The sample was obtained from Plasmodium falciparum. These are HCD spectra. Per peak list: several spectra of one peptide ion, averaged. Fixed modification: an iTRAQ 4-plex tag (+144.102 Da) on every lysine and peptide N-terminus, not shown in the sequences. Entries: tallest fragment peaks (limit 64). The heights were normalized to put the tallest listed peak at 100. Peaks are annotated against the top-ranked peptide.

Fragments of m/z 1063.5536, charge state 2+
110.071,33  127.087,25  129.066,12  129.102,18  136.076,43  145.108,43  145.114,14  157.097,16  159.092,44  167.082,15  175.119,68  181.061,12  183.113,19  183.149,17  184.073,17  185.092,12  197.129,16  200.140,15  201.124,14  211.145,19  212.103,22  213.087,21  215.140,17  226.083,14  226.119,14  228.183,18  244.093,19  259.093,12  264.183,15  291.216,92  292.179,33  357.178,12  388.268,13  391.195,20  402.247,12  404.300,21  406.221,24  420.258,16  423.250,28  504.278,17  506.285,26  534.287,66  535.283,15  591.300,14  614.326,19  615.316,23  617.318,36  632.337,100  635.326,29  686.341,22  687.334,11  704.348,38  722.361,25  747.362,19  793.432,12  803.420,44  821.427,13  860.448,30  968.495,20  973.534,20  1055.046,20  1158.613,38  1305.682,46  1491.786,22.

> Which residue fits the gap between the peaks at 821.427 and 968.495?
Subtraction gives 147.068, which matches the residue mass of phenylalanine (F) (147.068).

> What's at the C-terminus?
It is arginine (R).

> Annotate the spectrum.
175.119 [y1 +R], 391.195 [y3 +TD], 504.278 [y4 +I], 632.337 [y5 +Q], 747.362 [y6 +D], 860.448 [y7 +L], 973.534 [y8 +I], 1158.613 [y10 +GQ], 1305.682 [y11 +F], 1491.786 [y13 +SV], 292.179 [b1 +F], 406.221 [b2 +N], 635.326 [b4 +QT], 722.361 [b5 +S], 821.427 [b6 +V], 968.495 [b7 +F], 614.326 [y5-H2O], 615.316 [y5-NH3], 617.318 [b4-H2O], 704.348 [b5-H2O], 803.420 [b6-H2O], 264.183 [a1], 506.285 [a3], 793.432 [a6], 1055.046 [p-NH3++], 197.129 [internal IT-H2O], 215.140 [internal IT], 244.093 [internal DQ], 357.178 [internal LDQ], 145.108 [whole tag]

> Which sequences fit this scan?
#1 FNQTSVFGQILDQITDR	0.99